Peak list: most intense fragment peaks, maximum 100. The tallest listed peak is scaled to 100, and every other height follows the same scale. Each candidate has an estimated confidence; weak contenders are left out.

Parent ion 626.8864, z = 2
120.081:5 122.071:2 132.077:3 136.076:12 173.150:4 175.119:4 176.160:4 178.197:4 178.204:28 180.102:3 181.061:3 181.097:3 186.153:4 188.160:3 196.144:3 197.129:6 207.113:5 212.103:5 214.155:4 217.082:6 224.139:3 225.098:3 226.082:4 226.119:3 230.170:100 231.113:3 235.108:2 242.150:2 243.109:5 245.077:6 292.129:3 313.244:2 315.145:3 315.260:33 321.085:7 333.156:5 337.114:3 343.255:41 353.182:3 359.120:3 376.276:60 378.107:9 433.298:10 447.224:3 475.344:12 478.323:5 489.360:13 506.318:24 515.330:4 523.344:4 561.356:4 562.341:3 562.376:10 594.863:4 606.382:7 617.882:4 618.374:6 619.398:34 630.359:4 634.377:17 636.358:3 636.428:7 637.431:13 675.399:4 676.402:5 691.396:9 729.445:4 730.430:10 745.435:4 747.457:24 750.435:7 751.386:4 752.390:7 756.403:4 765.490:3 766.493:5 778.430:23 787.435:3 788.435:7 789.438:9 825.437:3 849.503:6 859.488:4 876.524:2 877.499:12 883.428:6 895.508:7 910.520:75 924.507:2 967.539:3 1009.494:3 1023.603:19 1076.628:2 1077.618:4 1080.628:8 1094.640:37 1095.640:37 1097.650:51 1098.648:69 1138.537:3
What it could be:
1. [TMT6plex]-IYQGSVK[TMT6plex] (confidence 99%)
Theoretical neutral mass: 1251.7593 Da
Error: -0.8 ppm
Cleavages seen: 6 of 6
From protein: Protein-glutamine gamma-glutamyltransferase 2 (Tgm2, P21981)
Residues: 167-173
Species: Mus musculus
Observed mass: 1251.758 Da
Termini: one end was not made by the enzyme
Order not shown by the fragments: none
Fragment matches: 136.08 imm(Y) | 230.17 tag ion | 315.26 a1 | 343.26 b1 | 376.28 y1 | 475.34 y2 | 478.32 a2 | 506.32 b2 | 562.38 y3 | 606.38 a3 | 617.88 parent-H2O^2 | 618.37 parent-NH3^2 | 619.40 y4 | 634.38 b3 | 691.40 b4 | 729.45 y5-H2O | 730.43 y5-NH3 | 747.46 y5 | 750.44 a5 | 778.43 b5 | 849.50 a6 | 859.49 b6-H2O | 877.50 b6 | 910.52 y6

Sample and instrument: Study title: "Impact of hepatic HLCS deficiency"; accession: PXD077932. The sample was taken from Mus musculus. The proteins had been digested by trypsin. The fragmentation method was HCD, and the measurements were made on Orbitrap Fusion Lumos.